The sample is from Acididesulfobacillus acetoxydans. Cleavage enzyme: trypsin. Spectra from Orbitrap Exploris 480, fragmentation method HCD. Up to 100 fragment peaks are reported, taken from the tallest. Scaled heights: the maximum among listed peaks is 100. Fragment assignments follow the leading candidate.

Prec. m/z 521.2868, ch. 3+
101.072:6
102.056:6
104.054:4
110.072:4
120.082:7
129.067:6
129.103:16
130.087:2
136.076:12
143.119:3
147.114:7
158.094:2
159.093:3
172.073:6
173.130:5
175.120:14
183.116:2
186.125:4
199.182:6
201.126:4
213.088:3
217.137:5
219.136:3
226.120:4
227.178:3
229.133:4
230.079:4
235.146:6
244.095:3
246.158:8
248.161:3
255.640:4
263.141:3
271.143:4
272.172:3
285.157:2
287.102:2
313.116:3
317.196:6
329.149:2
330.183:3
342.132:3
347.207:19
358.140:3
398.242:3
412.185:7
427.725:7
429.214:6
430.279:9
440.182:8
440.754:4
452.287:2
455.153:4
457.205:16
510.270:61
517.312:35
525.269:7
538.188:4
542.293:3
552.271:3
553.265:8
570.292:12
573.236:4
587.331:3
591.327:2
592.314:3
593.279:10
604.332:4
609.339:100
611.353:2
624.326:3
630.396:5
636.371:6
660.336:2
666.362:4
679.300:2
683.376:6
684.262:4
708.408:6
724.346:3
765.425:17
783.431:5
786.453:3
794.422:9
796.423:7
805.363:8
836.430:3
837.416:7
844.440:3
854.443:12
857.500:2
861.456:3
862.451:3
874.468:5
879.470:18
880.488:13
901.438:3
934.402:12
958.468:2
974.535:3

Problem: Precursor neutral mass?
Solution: 1560.839 Da, found by subtracting 1.00728 from the m/z and multiplying the difference by 3.

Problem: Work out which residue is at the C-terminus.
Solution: R = arginine.

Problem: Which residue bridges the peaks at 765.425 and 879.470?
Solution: The peaks are 114.045 apart, matching asparagine (N) with residue mass 114.043.

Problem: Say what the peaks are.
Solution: 609.339 is y5, 510.270 is y4, 347.207 is y3, 879.470 is y8, 765.425 is y7, 457.205 is b5, 175.120 is y1, 854.443 is b9, 570.292 is b6, 136.076 is immonium Y, 553.265 is b6-NH3, 440.182 is b5-NH3, 246.158 is y2, 837.416 is b9-NH3, 708.408 is y6, 129.067 is b2, 101.072 is a2, 199.182 is internal LI-CO, 172.073 is internal NG, 235.146 is internal VY-CO, 429.214 is a5, 683.376 is b7, 229.133 is y2-NH3, 230.079 is internal DN, 271.143 is internal NGV, 255.640 is y4 2+, 862.451 is y8-NH3, 244.095 is b3, 398.242 is internal LING, 358.140 is b4, 330.183 is y3-NH3, 227.178 is internal LI, 263.141 is internal VY, 542.293 is a6, 836.430 is b9-H2O, 861.456 is y8-H2O, 592.314 is y5-NH3, 158.094 is y1-NH3, 591.327 is y5-H2O, 285.157 is internal ING, 329.149 is internal DNV, 287.102 is internal GDN

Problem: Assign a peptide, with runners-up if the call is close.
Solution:
  AGDNVLINGVVYTAR: high, 99%

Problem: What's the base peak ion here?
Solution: m/z 609.339 is labelled y5, which refers to the last 5 residues (VYTAR), charge 1+.

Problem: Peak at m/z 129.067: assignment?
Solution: The ion at m/z 129.067 is b2, corresponding to the first 2 residues (AG), charge 1+.